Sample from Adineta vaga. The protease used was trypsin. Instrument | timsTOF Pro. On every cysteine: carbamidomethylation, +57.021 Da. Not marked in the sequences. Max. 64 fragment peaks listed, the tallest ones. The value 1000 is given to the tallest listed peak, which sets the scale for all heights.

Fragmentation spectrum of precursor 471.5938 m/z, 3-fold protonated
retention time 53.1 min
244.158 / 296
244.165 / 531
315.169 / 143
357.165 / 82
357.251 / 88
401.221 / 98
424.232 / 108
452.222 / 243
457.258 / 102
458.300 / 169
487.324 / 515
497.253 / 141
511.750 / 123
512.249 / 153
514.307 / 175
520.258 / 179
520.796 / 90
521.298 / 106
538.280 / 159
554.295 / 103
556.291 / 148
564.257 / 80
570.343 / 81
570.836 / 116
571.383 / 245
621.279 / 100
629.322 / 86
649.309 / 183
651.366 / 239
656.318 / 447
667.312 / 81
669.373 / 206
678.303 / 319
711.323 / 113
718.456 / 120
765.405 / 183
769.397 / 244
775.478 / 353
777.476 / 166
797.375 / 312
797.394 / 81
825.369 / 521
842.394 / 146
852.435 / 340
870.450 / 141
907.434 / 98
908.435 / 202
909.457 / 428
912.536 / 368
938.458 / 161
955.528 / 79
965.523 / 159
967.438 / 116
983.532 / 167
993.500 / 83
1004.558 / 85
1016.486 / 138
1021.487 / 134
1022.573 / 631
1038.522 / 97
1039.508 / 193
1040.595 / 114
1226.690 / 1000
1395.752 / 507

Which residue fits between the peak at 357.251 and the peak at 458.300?
It works out to 101.049, which fits threonine (T) (residue mass 101.048).

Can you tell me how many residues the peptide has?
A total of 12 residues.

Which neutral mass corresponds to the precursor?
Multiplying (m/z − 1.00728) by 3 gives a neutral mass of 1411.760 Da.

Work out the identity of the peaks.
y2 +PK	244.165
y3 +I	357.251
y4 +T	458.300
y5 +I	571.383
y6 +F	718.456
y7 +G	775.478
y8 +H	912.536
y9 +Q	1040.595
y9^2+	520.796
y10^2+ +V	570.343
y11 +S	1226.690
b7	842.394
y9-H2O	1022.573
b5-NH3	621.279
b6-NH3	678.303
b7-NH3	825.369
b8-NH3	938.458
b9-H2O	1038.522
b9-NH3	1039.508
b9-NH3^2+	520.258
internal SVQ	315.169
y9^2+ M+1	521.298

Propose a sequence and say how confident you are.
{"WSVQHGFITIPK": 0.99}